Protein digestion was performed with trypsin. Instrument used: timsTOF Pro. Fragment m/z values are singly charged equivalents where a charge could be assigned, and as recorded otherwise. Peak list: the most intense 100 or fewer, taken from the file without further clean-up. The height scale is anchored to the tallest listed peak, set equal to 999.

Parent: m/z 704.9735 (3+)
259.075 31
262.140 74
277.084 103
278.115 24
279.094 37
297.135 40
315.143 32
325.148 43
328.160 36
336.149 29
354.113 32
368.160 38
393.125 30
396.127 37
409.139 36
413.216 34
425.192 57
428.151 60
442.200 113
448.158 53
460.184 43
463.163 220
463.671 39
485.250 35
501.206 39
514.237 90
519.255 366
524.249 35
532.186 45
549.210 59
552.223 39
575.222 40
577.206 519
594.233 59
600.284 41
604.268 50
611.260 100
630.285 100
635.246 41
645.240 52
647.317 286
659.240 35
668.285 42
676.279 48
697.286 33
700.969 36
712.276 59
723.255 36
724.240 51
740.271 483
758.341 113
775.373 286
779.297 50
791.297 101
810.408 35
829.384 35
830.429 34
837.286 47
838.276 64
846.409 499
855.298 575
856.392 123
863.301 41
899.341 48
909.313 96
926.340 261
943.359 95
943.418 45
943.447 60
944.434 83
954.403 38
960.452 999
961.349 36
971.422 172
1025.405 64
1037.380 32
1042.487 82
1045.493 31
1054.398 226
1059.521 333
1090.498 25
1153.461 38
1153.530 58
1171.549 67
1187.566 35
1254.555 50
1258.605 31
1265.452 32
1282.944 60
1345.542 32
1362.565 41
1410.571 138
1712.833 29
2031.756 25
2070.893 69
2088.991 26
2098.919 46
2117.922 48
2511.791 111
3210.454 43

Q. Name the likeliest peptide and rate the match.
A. {"M(+15.99)EWNYDAQVNAQQWADK": 0.99}

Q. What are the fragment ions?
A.
- 259.08: b2-H2O+
- 262.14: y2+
- 277.08: b2+
- 278.12: int. NY
- 315.14: int. QW
- 328.16: int. AQQ
- 413.22: int. AQVN
- 463.16: b3+
- 501.21: int. QWAD
- 514.24: int. AQQW
- 519.26: y4+
- 549.21: a4+
- 577.21: b4+
- 630.29: y5-NH3+
- 647.32: y5+
- 712.28: a5+
- 740.27: b5+
- 758.34: y6-NH3+
- 775.37: y6+
- 791.30: b6-CH4SO+
- 829.38: y7-NH3+
- 837.29: b6-H2O+
- 838.28: b6-NH3+
- 846.41: y7+
- 855.30: b6+
- 909.31: b7-NH3+
- 926.34: b7+
- 943.42: y8-NH3+
- 960.45: y8+
- 1042.49: y9-NH3+
- 1054.40: b8+
- 1059.52: y9+
- 1153.46: b9+
- 1187.57: y10+
- 1258.61: y11+

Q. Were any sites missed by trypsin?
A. No.

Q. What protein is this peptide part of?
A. Cysteine-rich secretory protein 1 (Crisp1, Q03401), residues 63 to 79.

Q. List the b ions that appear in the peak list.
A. b2, b3, b4, b5, b6, b7, b8 and b9.

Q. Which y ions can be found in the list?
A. y2, y4, y5, y6, y7, y8, y9, y10 and y11.